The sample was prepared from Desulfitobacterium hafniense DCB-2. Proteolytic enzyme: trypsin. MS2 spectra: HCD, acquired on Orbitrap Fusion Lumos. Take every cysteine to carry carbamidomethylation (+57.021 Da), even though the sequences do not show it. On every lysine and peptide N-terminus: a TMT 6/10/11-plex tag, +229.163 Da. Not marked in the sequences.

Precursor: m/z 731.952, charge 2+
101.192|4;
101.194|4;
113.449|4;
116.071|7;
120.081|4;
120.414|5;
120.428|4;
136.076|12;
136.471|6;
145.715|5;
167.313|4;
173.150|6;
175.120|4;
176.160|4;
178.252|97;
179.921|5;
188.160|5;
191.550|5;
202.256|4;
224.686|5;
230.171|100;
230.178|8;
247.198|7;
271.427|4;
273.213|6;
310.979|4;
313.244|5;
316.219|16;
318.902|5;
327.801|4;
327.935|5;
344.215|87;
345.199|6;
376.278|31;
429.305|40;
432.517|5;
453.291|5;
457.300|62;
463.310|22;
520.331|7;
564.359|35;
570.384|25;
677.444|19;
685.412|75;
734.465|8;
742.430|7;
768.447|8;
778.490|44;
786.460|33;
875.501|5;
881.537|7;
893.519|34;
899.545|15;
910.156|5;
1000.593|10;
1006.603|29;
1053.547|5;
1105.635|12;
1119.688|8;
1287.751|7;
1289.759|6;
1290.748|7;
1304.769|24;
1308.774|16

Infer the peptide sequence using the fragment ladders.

In neutral form, the 2+ precursor at m/z 731.952 has a mass of 1461.889 Da.

y series, read from the C-terminus, beginning at water plus a proton (19.018):
y1 376.278: +357.260 = K(+229.16)
y2 463.310: +87.032 = S
y3 564.359: +101.049 = T
y4 677.444: +113.085 = L/I
y5 778.490: +101.046 = T
y6 893.519: +115.029 = D
y7 1006.603: +113.084 = L/I
y8 1119.688: +113.085 = L/I
Final y -> MH+: 343.21 = N with the terminal +229.16

Here is the b series, read from the N-terminus and starting from a proton (1.007):
b1 344.215: +343.208 = N with the terminal +229.16
b2 457.300: +113.085 = L/I
b3 570.384: +113.084 = L/I
b4 685.412: +115.028 = D
b5 786.460: +101.048 = T
b6 899.545: +113.085 = L/I
b7 1000.593: +101.048 = T
MH+ minus water minus the last b ion: 444.29 = maybe K(+229.16) + S; order not shown

NIIDTITSK is the matched peptide, and its calculated mass is 1461.881 Da. Caveat: nothing in these steps tells L from I.

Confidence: secure
Identified fragments: 230.171 is whole tag; 344.215 is b1; 685.412 is b4; 457.300 is b2; 778.490 is y5; 429.305 is a2; 564.359 is y3; 893.519 is y6; 786.460 is b5; 376.278 is y1; 1006.603 is y7; 570.384 is b3; 463.310 is y2; 677.444 is y4; 316.219 is a1; 899.545 is b6; 1000.593 is b7; 1119.688 is y8; 768.447 is b5-H2O; 881.537 is b6-H2O; 875.501 is y6-H2O